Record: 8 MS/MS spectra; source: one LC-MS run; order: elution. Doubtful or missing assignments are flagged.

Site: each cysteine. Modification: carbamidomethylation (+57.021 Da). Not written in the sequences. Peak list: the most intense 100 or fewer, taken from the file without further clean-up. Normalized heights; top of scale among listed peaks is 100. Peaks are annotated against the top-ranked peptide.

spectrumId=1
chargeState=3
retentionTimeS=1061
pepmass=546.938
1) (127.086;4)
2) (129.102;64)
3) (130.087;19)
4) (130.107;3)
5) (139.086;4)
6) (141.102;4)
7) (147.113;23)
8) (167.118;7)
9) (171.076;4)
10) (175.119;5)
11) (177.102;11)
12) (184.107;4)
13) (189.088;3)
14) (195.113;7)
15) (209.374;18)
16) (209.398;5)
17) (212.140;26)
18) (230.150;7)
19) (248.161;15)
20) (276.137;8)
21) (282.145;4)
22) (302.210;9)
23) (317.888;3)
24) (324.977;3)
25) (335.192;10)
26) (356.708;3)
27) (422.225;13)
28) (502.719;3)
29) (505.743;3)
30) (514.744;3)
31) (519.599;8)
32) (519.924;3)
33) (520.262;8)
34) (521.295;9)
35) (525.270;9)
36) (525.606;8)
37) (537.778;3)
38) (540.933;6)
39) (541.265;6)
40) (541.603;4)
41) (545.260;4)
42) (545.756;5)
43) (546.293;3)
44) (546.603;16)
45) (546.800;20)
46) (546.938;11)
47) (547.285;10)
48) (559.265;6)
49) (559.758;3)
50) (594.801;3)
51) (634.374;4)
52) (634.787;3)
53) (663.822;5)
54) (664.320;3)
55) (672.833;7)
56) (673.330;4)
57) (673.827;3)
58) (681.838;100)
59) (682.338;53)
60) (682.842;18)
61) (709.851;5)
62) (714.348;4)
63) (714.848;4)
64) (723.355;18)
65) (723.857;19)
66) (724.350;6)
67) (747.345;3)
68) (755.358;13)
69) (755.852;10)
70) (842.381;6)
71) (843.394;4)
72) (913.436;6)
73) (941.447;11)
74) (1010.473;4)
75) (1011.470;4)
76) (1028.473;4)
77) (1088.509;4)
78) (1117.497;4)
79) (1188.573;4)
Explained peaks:
- 147.11: y1 +K
- 248.16: y2 +T
- 335.19: y3 +S
- 422.23: y4 +S
- 521.30: y5 +V
- 634.37: y6 +I
- 681.84: y12++
- 755.36: y13++ +M[Oxidation]
- 276.14: b2 +KM[Oxidation]
- 502.72: b8++
- 1117.50: b9 +I
- 559.27: b9++
- 129.10: y1-H2O
- 130.09: y1-NH3
- 230.15: y2-H2O
- 672.83: y12-H2O++
- 723.36: y13-CH4SO++
- 212.14: b2-CH4SO
- 525.27: parent-CH4SO+++
- 540.93: parent-NH3+++
- 546.60: parent+++
- 171.08: ST-H2O internal
- 189.09: ST internal
- 130.11: y1-H2O iso1
- 525.61: parent-CH4SO+++ iso1
- 541.27: parent-NH3+++ iso1
- 541.60: parent-NH3+++ iso2
- 546.94: parent+++ iso1
- 673.33: y12-H2O++ iso1
- 673.83: y12-H2O++ iso2
- 682.34: y12++ iso1
- 682.84: y12++ iso2
- 723.86: y13-CH4SO++ iso1
Likeliest peptide: KM[Oxidation]PERGECIVSSTK at M+1
Match probability: 0.99
Measured neutral mass: 1637.792 Da (M+1 peak)

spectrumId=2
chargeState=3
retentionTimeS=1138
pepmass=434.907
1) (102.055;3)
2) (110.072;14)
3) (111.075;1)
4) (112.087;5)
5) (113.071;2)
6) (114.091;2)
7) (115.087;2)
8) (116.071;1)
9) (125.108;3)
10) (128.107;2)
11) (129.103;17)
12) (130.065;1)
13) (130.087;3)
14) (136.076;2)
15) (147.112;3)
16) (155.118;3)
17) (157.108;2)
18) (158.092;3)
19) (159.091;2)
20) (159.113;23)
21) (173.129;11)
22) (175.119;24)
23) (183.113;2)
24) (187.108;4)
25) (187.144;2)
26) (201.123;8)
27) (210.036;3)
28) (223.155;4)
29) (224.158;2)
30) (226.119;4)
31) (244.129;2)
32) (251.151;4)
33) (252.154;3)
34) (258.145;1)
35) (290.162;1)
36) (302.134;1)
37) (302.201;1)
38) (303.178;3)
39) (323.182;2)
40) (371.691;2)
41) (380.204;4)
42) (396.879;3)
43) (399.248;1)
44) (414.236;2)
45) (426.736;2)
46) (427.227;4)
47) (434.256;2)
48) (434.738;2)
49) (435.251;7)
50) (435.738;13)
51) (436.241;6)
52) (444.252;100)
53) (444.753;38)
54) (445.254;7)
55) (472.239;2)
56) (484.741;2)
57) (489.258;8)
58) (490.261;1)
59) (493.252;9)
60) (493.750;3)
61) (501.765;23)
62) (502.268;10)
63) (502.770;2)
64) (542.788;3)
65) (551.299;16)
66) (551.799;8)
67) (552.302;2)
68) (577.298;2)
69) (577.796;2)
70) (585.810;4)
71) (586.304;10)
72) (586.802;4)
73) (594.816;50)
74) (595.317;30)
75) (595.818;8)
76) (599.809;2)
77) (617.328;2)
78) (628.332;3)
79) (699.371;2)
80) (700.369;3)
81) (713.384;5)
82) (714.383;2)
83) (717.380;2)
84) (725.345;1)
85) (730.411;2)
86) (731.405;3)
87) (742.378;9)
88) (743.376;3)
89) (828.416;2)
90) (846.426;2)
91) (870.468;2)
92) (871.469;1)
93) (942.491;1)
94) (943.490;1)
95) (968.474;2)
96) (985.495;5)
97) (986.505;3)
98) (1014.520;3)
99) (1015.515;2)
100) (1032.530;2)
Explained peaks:
- 175.12: y1 +R
- 303.18: y2 +Q
- 489.26: y3 +W
- 323.18: y4++ +R
- 380.20: y5++ +N
- 444.25: y6++ +K
- 501.77: y7++ +D
- 551.30: y8++ +V
- 594.82: y9++ +S
- 396.88: y9+++
- 201.12: b2 +LS
- 157.11: y1-H2O
- 158.09: y1-NH3
- 628.33: y4-NH3
- 742.38: y5-NH3
- 371.69: y5-NH3++
- 870.47: y6-NH3
- 985.50: y7-NH3
- 493.25: y7-NH3++
- 542.79: y8-NH3++
- 585.81: y9-H2O++
- 586.30: y9-NH3++
- 183.11: b2-H2O
- 173.13: a2
- 159.11: SV-CO internal
- 187.11: SV internal
- 244.13: DK internal
- 302.13: SVD internal
- 399.25: KNR internal
- 112.09: imm R-NH3
- 159.09: imm W
- 444.75: y6++ iso1
- 445.25: y6++ iso2
- 490.26: y3 iso1
- 493.75: y7-NH3++ iso1
- 502.27: y7++ iso1
- 502.77: y7++ iso2
- 551.80: y8++ iso1
- 552.30: y8++ iso2
- 586.80: y9-NH3++ iso1
- 595.32: y9++ iso1
- 595.82: y9++ iso2
- 743.38: y5-NH3 iso1
- 871.47: y6-NH3 iso1
- 986.51: y7-NH3 iso1
Likeliest peptide: LSVDKNRWQR at M+1
Match probability: 0.99
Measured neutral mass: 1301.699 Da (M+1 peak)

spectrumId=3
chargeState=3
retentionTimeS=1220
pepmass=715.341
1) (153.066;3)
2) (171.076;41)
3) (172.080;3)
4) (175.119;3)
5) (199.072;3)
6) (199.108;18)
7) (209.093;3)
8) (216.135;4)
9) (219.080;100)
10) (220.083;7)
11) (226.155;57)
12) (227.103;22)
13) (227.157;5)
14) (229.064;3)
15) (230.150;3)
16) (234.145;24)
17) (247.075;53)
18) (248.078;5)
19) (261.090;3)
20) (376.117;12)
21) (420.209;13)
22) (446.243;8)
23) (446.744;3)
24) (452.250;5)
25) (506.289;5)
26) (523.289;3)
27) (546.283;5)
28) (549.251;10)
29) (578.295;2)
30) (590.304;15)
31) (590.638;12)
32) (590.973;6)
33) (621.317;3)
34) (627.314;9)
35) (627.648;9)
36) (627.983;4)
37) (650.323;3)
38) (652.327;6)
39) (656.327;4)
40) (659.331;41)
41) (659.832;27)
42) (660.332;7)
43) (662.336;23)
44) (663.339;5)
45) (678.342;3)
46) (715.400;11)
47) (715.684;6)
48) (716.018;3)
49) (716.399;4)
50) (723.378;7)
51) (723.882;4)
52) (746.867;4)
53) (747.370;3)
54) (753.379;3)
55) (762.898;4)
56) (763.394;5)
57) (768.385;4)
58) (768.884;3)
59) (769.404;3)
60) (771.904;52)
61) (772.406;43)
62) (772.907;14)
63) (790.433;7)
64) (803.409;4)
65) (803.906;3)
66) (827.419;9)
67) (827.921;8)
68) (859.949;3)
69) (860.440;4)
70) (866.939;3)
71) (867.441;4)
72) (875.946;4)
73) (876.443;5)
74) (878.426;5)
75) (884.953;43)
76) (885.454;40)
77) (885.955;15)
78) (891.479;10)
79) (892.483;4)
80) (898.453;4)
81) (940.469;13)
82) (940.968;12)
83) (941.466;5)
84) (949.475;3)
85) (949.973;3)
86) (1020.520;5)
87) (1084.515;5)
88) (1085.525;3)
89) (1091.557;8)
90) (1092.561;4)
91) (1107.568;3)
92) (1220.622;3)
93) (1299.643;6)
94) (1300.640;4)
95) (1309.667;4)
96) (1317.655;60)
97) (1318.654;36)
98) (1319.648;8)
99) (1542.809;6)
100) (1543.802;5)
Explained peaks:
- 234.15: y2 +SK
- 420.21: y4 +GE
- 549.25: y5 +E
- 662.34: y6 +L
- 790.43: y7 +K
- 891.48: y8 +T
- 446.24: y8++
- 1020.52: y9 +E
- 1091.56: y10 +A
- 546.28: y10++
- 1317.66: y12 +PE
- 659.33: y12++
- 723.38: y13++ +K
- 1542.81: y14 +P
- 771.90: y14++
- 884.95: y16++ +PE
- 590.30: y16+++
- 949.48: y17++ +E
- 247.08: b2 +DM
- 376.12: b3 +E
- 216.14: y2-H2O
- 1299.64: y12-H2O
- 650.32: y12-H2O++
- 762.90: y14-H2O++
- 763.39: y14-NH3++
- 827.42: y15-H2O++
- 875.95: y16-H2O++
- 876.44: y16-NH3++
- 940.47: y17-H2O++
- 229.06: b2-H2O
- 219.08: a2
- 199.11: EP-CO internal
- 209.09: EP-H2O internal
- 226.16: PK internal
- 227.10: EP internal
- 230.15: TK internal
- 261.09: ME internal
- 452.25: PEPK internal
- 523.29: PKPEA internal
- 652.33: PKPEAE internal
- 656.33: PEAETK internal
- 678.34: PEPKPE internal
- 220.08: a2 iso1
- 227.16: PK internal iso1
- 248.08: b2 iso1
- 446.74: y8++ iso1
- 590.64: y16+++ iso1
- 590.97: y16+++ iso2
- 659.83: y12++ iso1
- 660.33: y12++ iso2
- 663.34: y6 iso1
- 723.88: y13++ iso1
- 772.41: y14++ iso1
- 772.91: y14++ iso2
- 827.92: y15-H2O++ iso1
- 885.45: y16++ iso1
- 885.96: y16++ iso2
- 892.48: y8 iso1
- 940.97: y17-H2O++ iso1
- 941.47: y17-H2O++ iso2
- 949.97: y17++ iso1
- 1092.56: y10 iso1
- 1300.64: y12-H2O iso1
- 1318.65: y12 iso1
- 1319.65: y12 iso2
- 1543.80: y14 iso1
Likeliest peptide: DMEPEPKPEAETKLEGESK
Match probability: 0.99
Measured neutral mass: 2143.001 Da
Specificity: one end was not made by the enzyme

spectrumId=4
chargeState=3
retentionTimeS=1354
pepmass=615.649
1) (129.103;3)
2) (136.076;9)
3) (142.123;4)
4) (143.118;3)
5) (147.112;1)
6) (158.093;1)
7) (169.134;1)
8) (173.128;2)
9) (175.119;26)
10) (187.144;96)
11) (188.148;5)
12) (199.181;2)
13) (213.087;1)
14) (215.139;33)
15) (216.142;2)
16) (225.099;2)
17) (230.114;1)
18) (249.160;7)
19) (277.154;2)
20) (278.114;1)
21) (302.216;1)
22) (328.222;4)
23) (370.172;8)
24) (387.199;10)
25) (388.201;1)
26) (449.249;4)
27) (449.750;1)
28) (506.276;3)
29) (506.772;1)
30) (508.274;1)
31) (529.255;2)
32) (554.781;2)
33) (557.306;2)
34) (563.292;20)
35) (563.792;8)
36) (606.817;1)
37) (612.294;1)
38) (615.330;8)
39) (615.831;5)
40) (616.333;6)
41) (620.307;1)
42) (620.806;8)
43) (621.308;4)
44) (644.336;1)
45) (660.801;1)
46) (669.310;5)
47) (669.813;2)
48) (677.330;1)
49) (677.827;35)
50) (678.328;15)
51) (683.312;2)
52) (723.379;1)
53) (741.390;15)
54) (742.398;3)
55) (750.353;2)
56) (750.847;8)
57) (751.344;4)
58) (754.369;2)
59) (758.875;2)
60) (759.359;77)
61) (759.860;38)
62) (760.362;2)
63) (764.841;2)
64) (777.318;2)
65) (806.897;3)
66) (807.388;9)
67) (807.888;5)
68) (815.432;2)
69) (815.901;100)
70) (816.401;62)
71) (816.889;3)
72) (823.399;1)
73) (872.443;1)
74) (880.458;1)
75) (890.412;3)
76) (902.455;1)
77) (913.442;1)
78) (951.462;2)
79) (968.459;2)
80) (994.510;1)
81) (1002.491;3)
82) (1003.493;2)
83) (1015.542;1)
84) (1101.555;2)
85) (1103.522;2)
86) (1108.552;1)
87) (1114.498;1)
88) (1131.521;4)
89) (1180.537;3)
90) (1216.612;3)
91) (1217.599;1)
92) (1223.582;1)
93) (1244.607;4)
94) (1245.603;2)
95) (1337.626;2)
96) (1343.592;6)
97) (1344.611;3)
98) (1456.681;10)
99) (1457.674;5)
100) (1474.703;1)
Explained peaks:
- 175.12: y1 +R
- 387.20: y3 +PD
- 557.31: y5 +GI
- 644.34: y6 +S
- 741.39: y7 +P
- 449.25: y8++ +R
- 506.28: y9++ +N
- 563.29: y10++ +N
- 620.81: y11++ +N[Deamidated]
- 677.83: y12++ +N
- 759.36: y13++ +Y
- 815.90: y14++ +I
- 872.44: y15++ +I
- 215.14: b2 +TI
- 328.22: b3 +I
- 158.09: y1-NH3
- 370.17: y3-NH3
- 723.38: y7-H2O
- 880.46: y8-NH3
- 994.51: y9-NH3
- 1108.55: y10-NH3
- 554.78: y10-NH3++
- 1223.58: y11-NH3
- 612.29: y11-NH3++
- 1337.63: y12-NH3
- 669.31: y12-NH3++
- 750.35: y13-H2O++
- 750.85: y13-NH3++
- 806.90: y14-H2O++
- 807.39: y14-NH3++
- 187.14: a2
- 213.09: PD internal
- 249.16: IY-CO internal
- 277.15: IY internal
- 278.11: YN internal
- 136.08: imm Y
- 188.15: a2 iso1
- 216.14: b2 iso1
- 388.20: y3 iso1
- 449.75: y8++ iso1
- 563.79: y10++ iso1
- 621.31: y11++ iso1
- 669.81: y12-NH3++ iso1
- 678.33: y12++ iso1
- 742.40: y7 iso1
- 751.34: y13-NH3++ iso1
- 759.86: y13++ iso1
- 760.36: y13++ iso2
- 807.89: y14-NH3++ iso1
- 816.40: y14++ iso1
Likeliest peptide: TIIYNN[Deamidated]NNRPSGIPDR
Match probability: 0.95
Measured neutral mass: 1843.925 Da

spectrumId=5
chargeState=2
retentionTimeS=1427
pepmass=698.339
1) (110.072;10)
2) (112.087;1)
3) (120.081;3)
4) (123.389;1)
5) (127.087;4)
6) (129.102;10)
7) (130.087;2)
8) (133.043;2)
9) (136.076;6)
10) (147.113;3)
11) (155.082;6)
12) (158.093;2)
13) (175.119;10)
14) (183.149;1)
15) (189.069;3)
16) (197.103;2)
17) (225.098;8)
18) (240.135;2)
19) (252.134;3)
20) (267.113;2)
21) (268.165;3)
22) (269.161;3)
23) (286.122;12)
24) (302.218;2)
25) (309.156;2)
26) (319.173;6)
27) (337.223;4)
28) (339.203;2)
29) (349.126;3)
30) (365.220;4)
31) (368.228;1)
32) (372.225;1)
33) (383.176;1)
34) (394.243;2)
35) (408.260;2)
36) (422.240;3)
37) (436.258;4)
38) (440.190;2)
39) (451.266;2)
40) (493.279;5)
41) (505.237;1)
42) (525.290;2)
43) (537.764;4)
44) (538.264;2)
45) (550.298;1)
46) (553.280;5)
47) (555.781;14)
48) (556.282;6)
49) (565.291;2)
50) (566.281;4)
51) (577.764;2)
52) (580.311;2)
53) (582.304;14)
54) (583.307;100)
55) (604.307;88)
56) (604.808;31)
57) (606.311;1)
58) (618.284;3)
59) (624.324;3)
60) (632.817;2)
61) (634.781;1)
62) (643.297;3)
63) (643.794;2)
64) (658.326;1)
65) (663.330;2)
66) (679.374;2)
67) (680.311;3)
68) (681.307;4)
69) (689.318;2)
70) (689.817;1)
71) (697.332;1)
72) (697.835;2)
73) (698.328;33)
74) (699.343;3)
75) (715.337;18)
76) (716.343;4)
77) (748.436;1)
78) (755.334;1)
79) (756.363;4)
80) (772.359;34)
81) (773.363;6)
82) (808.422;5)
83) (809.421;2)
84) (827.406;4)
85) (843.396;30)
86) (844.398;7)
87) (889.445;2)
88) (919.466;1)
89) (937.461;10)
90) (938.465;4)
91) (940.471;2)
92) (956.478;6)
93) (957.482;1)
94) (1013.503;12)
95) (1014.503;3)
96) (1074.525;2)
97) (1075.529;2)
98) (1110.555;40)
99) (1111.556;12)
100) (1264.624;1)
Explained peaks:
- 175.12: y1 +R
- 319.17: y3 +SG
- 505.24: y5 +GE
- 618.28: y6 +P[Oxidation]
- 715.34: y7 +P
- 772.36: y8 +G
- 843.40: y9 +A
- 956.48: y10 +L
- 1013.50: y11 +G
- 1110.56: y12 +P
- 555.78: y12++
- 604.31: y13++ +P
- 1264.62: y14 +G
- 632.82: y14++
- 189.07: b2 +MG
- 286.12: b3 +P
- 383.18: b4 +P
- 553.28: b6 +GL
- 624.32: b7 +A
- 158.09: y1-NH3
- 755.33: y8-NH3
- 606.31: b7-H2O
- 663.33: b8-H2O
- 127.09: GP-CO internal
- 155.08: GP internal
- 252.13: GPP internal
- 268.17: PGL internal
- 309.16: GPPG internal
- 339.20: PGLA internal
- 365.22: PPGL internal
- 436.26: PPGLA internal
- 493.28: PPGLAG internal
- 112.09: imm R-NH3
- 556.28: y12++ iso1
- 604.81: y13++ iso1
- 716.34: y7 iso1
- 773.36: y8 iso1
- 844.40: y9 iso1
- 957.48: y10 iso1
- 1014.50: y11 iso1
- 1111.56: y12 iso1
Likeliest peptide: MGPPGLAGPP[Oxidation]GESGR
Match probability: 0.55
Measured neutral mass: 1394.663 Da

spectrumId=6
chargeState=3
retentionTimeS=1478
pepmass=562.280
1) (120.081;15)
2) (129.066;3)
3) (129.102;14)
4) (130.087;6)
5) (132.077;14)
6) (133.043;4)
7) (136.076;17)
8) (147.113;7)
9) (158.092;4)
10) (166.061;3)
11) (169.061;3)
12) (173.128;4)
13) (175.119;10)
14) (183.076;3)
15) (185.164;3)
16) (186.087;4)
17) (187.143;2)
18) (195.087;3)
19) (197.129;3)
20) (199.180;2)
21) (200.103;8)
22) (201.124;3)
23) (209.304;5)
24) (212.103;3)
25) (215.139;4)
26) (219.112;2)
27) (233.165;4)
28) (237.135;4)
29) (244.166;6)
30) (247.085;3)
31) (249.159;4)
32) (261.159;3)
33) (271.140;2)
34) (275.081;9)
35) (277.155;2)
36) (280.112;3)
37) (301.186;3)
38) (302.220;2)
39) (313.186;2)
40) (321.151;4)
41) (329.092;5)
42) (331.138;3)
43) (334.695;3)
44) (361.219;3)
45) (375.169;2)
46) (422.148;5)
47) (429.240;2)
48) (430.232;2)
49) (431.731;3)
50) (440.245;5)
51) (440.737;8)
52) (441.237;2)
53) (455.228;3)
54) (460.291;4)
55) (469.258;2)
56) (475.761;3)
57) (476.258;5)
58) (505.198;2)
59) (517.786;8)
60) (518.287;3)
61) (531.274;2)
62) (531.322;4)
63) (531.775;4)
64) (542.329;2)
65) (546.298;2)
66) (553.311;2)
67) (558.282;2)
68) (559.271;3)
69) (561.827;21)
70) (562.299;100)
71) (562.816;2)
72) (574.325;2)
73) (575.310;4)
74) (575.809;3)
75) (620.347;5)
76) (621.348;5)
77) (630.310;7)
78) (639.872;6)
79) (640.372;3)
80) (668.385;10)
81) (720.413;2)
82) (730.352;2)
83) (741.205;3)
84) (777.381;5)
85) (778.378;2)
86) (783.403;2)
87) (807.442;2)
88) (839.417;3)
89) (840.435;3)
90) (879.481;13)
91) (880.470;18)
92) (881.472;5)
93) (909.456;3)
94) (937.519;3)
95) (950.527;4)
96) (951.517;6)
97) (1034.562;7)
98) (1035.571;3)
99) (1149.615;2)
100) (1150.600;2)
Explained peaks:
- 175.12: y1 +R
- 361.22: y3 +VS
- 460.29: y4 +V
- 531.32: y5 +A
- 668.39: y6 +H
- 334.70: y6++
- 783.40: y7 +N[Deamidated]
- 880.47: y8 +P
- 440.74: y8++
- 951.52: y9 +A
- 476.26: y9++
- 1150.60: y11 +AQ
- 275.08: b2 +NC
- 422.15: b3 +F
- 158.09: y1-NH3
- 431.73: y8-H2O++
- 531.27: y10-H2O++
- 531.78: y10-NH3++
- 777.38: y14-NH3++
- 247.09: a2
- 271.14: AQA internal
- 313.19: LAQ internal
- 120.08: imm F
- 133.04: imm C(cam)
- 441.24: y8++ iso1
- 881.47: y8 iso1
Likeliest peptide: NCFLAQAPN[Deamidated]HAVVSR
Match probability: 0.90
Measured neutral mass: 1683.818 Da

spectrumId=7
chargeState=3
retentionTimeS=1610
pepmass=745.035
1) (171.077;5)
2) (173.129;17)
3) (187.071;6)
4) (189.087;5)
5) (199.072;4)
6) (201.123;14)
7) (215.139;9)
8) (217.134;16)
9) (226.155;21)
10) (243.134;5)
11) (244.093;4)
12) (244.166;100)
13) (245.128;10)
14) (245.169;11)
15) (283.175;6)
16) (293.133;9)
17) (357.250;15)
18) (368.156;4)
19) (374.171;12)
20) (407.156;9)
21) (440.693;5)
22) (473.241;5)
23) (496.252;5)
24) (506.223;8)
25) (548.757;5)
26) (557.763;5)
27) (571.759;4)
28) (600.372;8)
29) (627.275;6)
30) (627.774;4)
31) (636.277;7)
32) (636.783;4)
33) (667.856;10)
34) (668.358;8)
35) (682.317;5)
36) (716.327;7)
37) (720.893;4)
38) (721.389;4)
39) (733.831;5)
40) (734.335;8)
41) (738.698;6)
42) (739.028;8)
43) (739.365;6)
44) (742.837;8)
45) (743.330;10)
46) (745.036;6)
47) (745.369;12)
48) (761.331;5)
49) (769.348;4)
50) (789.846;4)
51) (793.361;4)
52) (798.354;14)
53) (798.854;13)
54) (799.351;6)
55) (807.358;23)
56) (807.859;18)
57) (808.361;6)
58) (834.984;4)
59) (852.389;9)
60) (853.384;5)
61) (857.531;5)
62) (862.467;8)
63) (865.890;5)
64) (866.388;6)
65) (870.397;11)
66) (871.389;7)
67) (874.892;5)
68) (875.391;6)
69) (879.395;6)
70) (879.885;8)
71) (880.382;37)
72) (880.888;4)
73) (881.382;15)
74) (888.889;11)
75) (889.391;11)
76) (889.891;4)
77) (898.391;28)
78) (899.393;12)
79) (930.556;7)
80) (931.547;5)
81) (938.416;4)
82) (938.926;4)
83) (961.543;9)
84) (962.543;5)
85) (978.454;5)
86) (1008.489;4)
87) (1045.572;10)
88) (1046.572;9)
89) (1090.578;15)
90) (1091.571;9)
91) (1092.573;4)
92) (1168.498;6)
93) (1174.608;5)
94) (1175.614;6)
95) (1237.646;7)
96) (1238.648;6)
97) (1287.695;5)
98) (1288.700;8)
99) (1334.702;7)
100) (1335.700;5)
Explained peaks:
- 244.17: y2 +PK
- 357.25: y3 +L
- 862.47: y7
- 961.54: y8 +V
- 1090.58: y9 +E
- 1237.65: y10 +F
- 1334.70: y11 +P
- 667.86: y11++
- 761.33: b7
- 898.39: b8 +H
- 571.76: b10++ +PF
- 636.28: b11++ +E
- 742.84: b13++ +VN
- 807.36: b14++ +E
- 888.89: b15++ +Y
- 938.42: b16++ +V
- 226.16: y2-H2O
- 199.07: b2-H2O
- 880.38: b8-H2O
- 440.69: b8-H2O++
- 627.28: b11-H2O++
- 733.83: b13-H2O++
- 798.35: b14-H2O++
- 879.89: b15-H2O++
- 189.09: a2
- 870.40: a8
- 738.70: parent-H2O+++
- 187.07: GE internal
- 217.13: PF-CO internal
- 244.09: NE internal
- 245.13: PF internal
- 368.16: TEH internal
- 374.17: PFE internal
- 407.16: NEY internal
- 473.24: PFEV internal
- 496.25: KTEH internal
- 506.22: VNEY internal
- 716.33: PFEVNE internal
- 245.17: y2 iso1
- 627.77: b11-H2O++ iso1
- 636.78: b11++ iso1
- 668.36: y11++ iso1
- 734.34: b13-H2O++ iso1
- 739.03: parent-H2O+++ iso1
- 739.37: parent-H2O+++ iso2
- 798.85: b14-H2O++ iso1
- 799.35: b14-H2O++ iso2
- 807.86: b14++ iso1
- 808.36: b14++ iso2
- 881.38: b8-H2O iso1
- 889.39: b15++ iso1
- 889.89: b15++ iso2
- 899.39: b8 iso1
- 962.54: y8 iso1
- 1238.65: y10 iso1
- 1335.70: y11 iso1
Likeliest peptide: ESGEKTEHPFEVNEYVLPK at M+1
Match probability: 0.99
Measured neutral mass: 2232.083 Da (M+1 peak)

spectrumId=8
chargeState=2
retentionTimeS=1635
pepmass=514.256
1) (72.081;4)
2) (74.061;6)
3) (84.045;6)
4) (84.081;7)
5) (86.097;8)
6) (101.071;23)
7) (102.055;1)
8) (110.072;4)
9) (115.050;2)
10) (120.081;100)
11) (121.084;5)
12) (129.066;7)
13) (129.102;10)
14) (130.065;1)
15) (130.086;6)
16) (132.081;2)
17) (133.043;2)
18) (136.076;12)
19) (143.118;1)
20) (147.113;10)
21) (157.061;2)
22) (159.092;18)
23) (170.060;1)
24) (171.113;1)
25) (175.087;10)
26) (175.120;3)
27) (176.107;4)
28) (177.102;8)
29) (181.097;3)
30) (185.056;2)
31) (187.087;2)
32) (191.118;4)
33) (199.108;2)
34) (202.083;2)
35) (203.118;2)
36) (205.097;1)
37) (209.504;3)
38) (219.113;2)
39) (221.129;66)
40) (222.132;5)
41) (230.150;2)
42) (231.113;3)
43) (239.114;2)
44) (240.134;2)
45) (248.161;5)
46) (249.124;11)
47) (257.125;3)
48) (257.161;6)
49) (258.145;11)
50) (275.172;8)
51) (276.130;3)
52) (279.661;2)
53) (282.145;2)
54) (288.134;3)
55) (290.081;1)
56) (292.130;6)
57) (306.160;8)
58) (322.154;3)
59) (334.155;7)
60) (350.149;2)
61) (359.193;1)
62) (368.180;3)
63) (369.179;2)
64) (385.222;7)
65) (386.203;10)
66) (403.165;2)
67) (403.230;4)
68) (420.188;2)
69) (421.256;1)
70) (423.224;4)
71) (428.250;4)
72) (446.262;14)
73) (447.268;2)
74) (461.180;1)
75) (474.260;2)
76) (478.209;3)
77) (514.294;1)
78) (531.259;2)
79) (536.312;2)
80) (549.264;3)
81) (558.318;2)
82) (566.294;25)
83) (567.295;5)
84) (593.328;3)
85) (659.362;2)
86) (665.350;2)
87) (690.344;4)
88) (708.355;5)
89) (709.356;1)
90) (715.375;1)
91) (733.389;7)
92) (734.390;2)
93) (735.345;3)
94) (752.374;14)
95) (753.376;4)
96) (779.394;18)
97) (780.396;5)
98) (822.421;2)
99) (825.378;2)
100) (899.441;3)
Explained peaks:
- 147.11: y1 +K
- 248.16: y2 +T
- 446.26: y4 +PT
- 593.33: y5 +F
- 708.36: y6 +S[Formyl]
- 779.39: y7 +A
- 249.12: b2 +TF
- 129.10: y1-H2O
- 130.09: y1-NH3
- 230.15: y2-H2O
- 428.25: y4-H2O
- 690.34: y6-H2O
- 231.11: b2-H2O
- 74.06: a1
- 221.13: a2
- 171.11: PT-CO internal
- 181.10: PT-H2O internal
- 191.12: FA-CO internal
- 199.11: PT internal
- 219.11: FA internal
- 84.08: imm K-NH3
- 120.08: imm F
- 121.08: imm F iso1
- 222.13: a2 iso1
- 447.27: y4 iso1
- 709.36: y6 iso1
- 780.40: y7 iso1
Likeliest peptide: TFAS[Formyl]FPTTK
Match probability: 0.90
Measured neutral mass: 1026.497 Da

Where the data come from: The sample derives from Ursus arctos arctos. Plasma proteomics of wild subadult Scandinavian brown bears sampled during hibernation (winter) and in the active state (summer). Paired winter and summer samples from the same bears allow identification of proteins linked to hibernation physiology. Experimental condition: material: blood plasma (EDTA); extract: 50K MWCO filter permeate. The proteins had been digested by trypsin. Fragmentation: HCD; instrument: Q Exactive HF.